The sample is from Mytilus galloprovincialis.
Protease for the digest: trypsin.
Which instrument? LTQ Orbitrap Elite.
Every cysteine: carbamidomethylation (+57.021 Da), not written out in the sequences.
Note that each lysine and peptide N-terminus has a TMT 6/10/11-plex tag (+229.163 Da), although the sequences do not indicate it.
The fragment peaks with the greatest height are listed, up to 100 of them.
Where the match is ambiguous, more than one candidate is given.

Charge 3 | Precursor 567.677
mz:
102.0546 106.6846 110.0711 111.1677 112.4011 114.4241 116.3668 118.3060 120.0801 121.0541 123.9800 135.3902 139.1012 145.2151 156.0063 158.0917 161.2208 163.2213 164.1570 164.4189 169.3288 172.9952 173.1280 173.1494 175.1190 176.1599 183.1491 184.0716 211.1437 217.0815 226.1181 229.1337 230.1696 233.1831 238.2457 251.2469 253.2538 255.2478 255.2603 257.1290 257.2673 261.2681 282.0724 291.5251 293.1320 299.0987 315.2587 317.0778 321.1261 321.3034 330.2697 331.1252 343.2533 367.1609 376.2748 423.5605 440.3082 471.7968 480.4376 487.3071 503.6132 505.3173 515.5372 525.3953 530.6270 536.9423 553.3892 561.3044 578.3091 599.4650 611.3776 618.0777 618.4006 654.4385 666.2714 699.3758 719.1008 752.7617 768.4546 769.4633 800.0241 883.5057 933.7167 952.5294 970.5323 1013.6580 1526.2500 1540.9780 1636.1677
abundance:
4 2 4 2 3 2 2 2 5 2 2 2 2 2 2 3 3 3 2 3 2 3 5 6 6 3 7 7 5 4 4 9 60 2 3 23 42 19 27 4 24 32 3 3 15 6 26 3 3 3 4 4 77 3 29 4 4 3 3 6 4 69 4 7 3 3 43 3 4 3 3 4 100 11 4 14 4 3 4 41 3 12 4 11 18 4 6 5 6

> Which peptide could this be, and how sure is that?
IPLTDNSIIEK
Match confidence: 0.99

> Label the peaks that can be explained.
{"102.0546": "immonium E", "183.1491": "int. PL-CO", "211.1437": "int. PL", "217.0815": "int. TD", "230.1696": "whole tag", "315.2587": "a1", "331.1252": "int. TDN", "343.2533": "b1", "376.2748": "y1", "440.3082": "b2", "487.3071": "y2-H2O", "505.3173": "y2", "525.3953": "a3", "553.3892": "b3", "618.4006": "y3", "654.4385": "b4", "769.4633": "b5", "883.5057": "b6", "952.5294": "b7-H2O", "970.5323": "b7"}

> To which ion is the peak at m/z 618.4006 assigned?
At m/z 618.4006: y3, corresponding to the last 3 residues (IEK), charge 1+.

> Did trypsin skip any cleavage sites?
None were missed.